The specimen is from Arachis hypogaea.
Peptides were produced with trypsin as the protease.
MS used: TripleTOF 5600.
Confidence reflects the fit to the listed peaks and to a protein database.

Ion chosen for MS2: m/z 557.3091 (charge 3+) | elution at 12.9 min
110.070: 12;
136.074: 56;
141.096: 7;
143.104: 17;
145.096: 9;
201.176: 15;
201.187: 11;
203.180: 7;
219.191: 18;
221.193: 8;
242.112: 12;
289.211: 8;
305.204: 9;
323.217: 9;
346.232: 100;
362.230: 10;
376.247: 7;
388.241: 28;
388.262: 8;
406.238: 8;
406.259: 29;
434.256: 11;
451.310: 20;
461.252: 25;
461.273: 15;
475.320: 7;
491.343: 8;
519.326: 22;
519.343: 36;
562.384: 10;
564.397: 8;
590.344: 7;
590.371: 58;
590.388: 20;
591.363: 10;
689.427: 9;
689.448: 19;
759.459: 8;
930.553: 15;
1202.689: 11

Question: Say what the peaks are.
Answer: a1 = 406.259 | y4-NH3^2 = 388.241 | y1 = 451.310 | y5^2 = 461.273 | b1 = 434.256 | y2 = 564.397

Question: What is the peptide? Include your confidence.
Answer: [+304.2054]-EVSEEEVLK[+304.2054]
Assignment confidence: 99%

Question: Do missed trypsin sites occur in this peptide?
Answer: The peptide contains none.

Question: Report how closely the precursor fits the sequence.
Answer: Theoretical m/z 557.3205; mass error -20.4 ppm.